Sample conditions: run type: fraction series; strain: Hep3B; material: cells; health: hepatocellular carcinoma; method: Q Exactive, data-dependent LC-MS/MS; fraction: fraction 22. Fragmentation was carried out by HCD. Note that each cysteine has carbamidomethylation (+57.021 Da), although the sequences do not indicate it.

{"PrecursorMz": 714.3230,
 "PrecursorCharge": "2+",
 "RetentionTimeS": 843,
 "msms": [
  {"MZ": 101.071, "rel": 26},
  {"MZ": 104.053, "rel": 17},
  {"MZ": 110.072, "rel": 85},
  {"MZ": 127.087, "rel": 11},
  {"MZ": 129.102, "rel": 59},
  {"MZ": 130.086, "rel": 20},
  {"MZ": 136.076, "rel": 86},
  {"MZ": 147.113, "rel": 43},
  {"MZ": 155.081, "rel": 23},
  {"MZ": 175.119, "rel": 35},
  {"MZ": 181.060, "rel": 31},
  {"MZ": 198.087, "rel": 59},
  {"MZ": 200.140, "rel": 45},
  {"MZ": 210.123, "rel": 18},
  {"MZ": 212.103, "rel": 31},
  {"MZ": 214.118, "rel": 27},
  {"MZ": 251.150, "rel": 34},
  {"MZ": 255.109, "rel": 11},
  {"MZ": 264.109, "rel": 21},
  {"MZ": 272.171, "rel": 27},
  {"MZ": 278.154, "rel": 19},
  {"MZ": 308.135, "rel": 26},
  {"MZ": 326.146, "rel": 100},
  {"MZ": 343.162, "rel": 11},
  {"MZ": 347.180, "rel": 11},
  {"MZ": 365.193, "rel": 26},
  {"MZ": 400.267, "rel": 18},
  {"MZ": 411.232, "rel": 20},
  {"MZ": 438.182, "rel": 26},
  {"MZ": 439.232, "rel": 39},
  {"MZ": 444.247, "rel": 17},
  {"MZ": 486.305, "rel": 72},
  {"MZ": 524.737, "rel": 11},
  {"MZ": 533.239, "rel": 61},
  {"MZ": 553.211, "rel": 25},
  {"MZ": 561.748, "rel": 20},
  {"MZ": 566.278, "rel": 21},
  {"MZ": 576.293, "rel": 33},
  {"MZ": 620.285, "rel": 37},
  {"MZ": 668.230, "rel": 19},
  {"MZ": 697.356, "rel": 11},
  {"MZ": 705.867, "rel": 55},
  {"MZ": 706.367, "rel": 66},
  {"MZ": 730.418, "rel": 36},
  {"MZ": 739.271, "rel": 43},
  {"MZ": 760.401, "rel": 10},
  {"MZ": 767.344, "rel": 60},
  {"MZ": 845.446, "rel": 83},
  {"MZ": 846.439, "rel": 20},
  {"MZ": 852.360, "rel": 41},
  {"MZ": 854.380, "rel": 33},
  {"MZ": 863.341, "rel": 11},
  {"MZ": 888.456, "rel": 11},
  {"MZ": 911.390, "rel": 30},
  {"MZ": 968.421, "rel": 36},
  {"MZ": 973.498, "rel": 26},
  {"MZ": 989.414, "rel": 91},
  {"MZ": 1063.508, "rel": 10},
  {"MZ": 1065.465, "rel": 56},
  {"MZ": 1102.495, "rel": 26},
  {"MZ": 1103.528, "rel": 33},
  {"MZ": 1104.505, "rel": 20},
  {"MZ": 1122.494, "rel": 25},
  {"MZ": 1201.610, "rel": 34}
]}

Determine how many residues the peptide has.
12 amino acid residues.

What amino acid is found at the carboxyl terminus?
Lysine, K.

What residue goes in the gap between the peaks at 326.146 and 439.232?
The two peaks differ by 113.086; this matches leucine or isoleucine (L/I), residue mass 113.084.

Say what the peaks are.
y1 +K	147.113
y2 +M	278.154
y3 +C	438.182
y4 +D	553.211
y5 +D	668.230
y6 +A	739.271
y7 +L	852.360
y8 +H	989.414
y9 +L	1102.495
y10²⁺ +H	620.285
b3 +STH	326.146
b4 +L	439.232
b5 +H	576.293
b7 +LA	760.401
y1-H2O	129.102
y1-NH3	130.086
b3-H2O	308.135
a4	411.232
imm(M)	104.053
imm(H)	110.072

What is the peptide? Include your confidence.
STHLHLADDCMK
ID confidence: 99%

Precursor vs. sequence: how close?
m/z calculated: 714.3239. Resulting error: -1.3 ppm.

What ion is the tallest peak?
The signal at m/z 326.146 corresponds to b3, namely the first 3 residues (STH), charge 1+.